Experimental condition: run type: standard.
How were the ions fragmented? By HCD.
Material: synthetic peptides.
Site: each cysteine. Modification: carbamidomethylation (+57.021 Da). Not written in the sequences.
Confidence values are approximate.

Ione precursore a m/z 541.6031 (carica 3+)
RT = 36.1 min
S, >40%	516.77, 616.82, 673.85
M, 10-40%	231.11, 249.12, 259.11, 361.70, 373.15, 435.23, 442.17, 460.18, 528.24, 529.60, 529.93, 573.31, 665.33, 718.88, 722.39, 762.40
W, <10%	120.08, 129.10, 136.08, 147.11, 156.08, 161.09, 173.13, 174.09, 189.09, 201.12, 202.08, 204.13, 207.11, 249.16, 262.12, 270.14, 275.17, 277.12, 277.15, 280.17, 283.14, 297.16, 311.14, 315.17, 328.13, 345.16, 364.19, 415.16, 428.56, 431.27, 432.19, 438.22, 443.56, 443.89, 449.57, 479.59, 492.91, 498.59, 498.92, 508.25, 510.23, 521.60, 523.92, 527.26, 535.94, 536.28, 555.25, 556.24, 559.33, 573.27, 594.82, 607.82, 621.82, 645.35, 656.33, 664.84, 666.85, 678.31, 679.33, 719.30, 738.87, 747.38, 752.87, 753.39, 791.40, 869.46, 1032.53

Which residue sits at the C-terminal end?
It is lysine (K).

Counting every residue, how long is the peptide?
13 residues in total.

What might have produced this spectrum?
EFNSLYFYQRAGK
Confidence in the match: near certain, 99%

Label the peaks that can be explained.
y8++	516.77
y11++	673.85
y10++	616.82
y9++	573.31
y7++	435.23
y11-NH3++	665.33
a2	249.12
b3-H2O	373.15
y6++	361.70
b4-H2O	460.18
b2-H2O	259.11
y6	722.39
imm F	120.08
y7	869.46
y11-H2O++	664.84
imm Y	136.08
y12++	747.38
y5	559.33
int. YF-CO	283.14
y10-H2O++	607.82
y8	1032.53
b2	277.12
int. NS	202.08
int. NSL	315.17
y11+++	449.57
int. YF	311.14
y4	431.27
y5++	280.17
b5-H2O	573.27
int. NS-CO	174.09
y1-H2O	129.10
int. SL-CO	173.13
y1	147.11
int. LY-CO	249.16
int. SL	201.12
int. FN	262.12
y2	204.13
y8-NH3++	508.25
int. LY	277.15
y12+++ 13C	498.92
int. NSL-H2O	297.16
y3	275.17
y12+++	498.59
int. SLY	364.19
y12-NH3++	738.87